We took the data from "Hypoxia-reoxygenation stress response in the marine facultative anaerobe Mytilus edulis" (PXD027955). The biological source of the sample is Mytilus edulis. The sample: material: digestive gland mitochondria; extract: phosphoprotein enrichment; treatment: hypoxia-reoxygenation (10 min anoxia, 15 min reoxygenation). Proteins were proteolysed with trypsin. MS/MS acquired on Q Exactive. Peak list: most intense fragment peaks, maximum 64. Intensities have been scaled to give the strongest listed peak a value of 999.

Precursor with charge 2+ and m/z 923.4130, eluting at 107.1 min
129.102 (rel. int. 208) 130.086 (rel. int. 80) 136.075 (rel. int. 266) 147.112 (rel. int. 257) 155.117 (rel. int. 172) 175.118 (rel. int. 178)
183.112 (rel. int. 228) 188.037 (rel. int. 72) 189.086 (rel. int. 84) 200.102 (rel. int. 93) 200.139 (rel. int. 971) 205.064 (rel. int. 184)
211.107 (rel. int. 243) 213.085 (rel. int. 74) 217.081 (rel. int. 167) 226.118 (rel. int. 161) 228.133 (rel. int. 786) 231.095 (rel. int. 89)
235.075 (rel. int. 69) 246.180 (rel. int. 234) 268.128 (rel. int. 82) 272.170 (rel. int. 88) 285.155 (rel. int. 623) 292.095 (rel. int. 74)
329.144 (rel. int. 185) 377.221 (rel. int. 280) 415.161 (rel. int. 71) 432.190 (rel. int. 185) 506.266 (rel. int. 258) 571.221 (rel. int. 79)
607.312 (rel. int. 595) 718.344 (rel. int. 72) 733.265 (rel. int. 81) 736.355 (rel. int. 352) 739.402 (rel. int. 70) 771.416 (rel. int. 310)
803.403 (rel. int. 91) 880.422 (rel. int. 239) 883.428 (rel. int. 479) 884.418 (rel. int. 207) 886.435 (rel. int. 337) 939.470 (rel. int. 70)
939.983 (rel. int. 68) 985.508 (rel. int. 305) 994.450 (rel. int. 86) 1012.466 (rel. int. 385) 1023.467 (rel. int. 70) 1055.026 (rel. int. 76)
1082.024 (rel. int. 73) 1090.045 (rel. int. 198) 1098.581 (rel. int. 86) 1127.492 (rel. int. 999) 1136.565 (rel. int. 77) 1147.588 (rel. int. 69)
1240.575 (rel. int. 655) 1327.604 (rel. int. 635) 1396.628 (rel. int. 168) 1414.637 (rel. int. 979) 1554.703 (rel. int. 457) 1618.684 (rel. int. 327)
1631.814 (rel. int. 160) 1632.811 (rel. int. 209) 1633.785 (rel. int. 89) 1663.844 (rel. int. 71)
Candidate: NLGM[+15.9949]SSLDEFETEMVK
Posterior probability: 0.99
Competing matches: none
Monoisotopic mass: 1844.8172 Da | Precursor error: -3.1 ppm | Explained intensity: 70% | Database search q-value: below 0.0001 | Measured neutral mass: 1844.811 Da
Fragment ions:
  1127.492 y9
  1414.637 y12
  200.139 a2
  228.133 b2
  1240.575 y10
  1327.604 y11
  285.155 b3
  607.312 y5
  883.428 y7
  1554.703 y14-64
  1012.466 y8
  736.355 y6
  1618.684 y14
  377.221 y3
  506.266 y4
  147.112 y1
  211.107 b2-17
  246.180 y2
  129.102 y1-18
  432.190 b4
  205.064 internal GM[+15.9949]
  1396.628 y12-18
  231.095 internal ET
  994.450 y8-18
  268.128 b3-17
  130.086 y1-17
  213.085 internal ET-18
  292.095 internal GM[+15.9949]S
  718.344 y6-18
  415.161 b4-17
  235.075 internal M[+15.9949]S